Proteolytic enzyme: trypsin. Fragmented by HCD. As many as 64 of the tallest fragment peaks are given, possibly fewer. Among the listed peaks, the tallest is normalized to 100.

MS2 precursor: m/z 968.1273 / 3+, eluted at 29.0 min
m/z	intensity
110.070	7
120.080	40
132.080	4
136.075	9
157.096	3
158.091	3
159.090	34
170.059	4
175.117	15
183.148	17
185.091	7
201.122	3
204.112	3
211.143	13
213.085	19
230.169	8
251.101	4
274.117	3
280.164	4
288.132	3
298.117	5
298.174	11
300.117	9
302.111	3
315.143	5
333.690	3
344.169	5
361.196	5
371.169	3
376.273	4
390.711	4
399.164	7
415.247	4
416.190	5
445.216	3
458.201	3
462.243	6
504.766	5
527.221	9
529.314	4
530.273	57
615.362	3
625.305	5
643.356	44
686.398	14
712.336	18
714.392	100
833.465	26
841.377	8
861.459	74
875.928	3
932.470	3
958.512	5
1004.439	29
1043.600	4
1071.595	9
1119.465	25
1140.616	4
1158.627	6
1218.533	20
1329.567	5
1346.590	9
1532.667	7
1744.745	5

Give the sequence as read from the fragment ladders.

The precursor sits at m/z 968.1273 with charge 3+, so the neutral mass is 2901.360 Da.

y ladder from the C-terminus, baseline water + proton = 19.018:
y1 175.117: +156.099 = R
y2 361.196: +186.079 = W
y3 462.243: +101.047 = T
y4 625.305: +163.062 = Y
y5 712.336: +87.031 = S
y6 841.377: +129.041 = E
y7 1004.439: +163.062 = Y
y8 1119.465: +115.026 = D
y9 1218.533: +99.068 = V
y10 1346.590: +128.057 = Q
y11 1532.667: +186.077 = W
y13 1744.745: +212.078 = a gap that may be D + P (this step gives no order)
Interval from the last y ion to the full peptide (MH+): 1157.62 = an unassigned stretch

Beginning at a proton (1.007), read the b ions from the N-terminus:
b2 415.247: +414.240 = a gap that may be A + N, or G + Q, after taking off the terminal +229.16 (this step gives no order)
b3 530.273: +115.026 = D
b4 643.356: +113.083 = L/I
b5 714.392: +71.036 = A
b6 861.459: +147.067 = F
b7 958.512: +97.053 = P
b8 1071.595: +113.083 = L/I
b9 1158.627: +87.032 = S

What the steps support is {414.240}DLAFPLS{212.078}WQVDYESYTWR; they leave the rest open. Read L as L or I.

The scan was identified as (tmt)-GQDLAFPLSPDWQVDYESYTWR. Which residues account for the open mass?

414.240 = (tmt)-GQ (calculated 414.243)
212.078 = PD (calculated 212.080)
Calculated mass 2901.381 Da; observed 2901.360 Da.

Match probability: 0.99
Labelled peaks: 175.117 is y1; 361.196 is y2; 462.243 is y3; 625.305 is y4; 712.336 is y5; 841.377 is y6; 1004.439 is y7; 1119.465 is y8; 1218.533 is y9; 1346.590 is y10; 1532.667 is y11; 1744.745 is y13; 415.247 is b2; 530.273 is b3; 643.356 is b4; 714.392 is b5; 861.459 is b6; 958.512 is b7; 1071.595 is b8; 1158.627 is b9; 158.091 is y1-NH3; 344.169 is y2-NH3; 445.216 is y3-NH3; 1329.567 is y10-NH3; 1140.616 is b9-H2O; 615.362 is a4; 686.398 is a5; 833.465 is a6; 1043.600 is a8; 157.096 is internal SP-CO; 183.148 is internal PL-CO; 185.091 is internal SP; 201.122 is internal LS; 211.143 is internal PL; 213.085 is internal PD; 251.101 is internal SY; 274.117 is internal DW-CO; 280.164 is internal PLS-H2O; 288.132 is internal TW; 298.174 is internal PLS; 300.117 is internal SPD; 302.111 is internal DW; 315.143 is internal WQ; 399.164 is internal PDW; 527.221 is internal PDWQ; 120.080 is Imm-F; 136.075 is Imm-Y; 159.090 is Imm-W; 230.169 is cleaved tag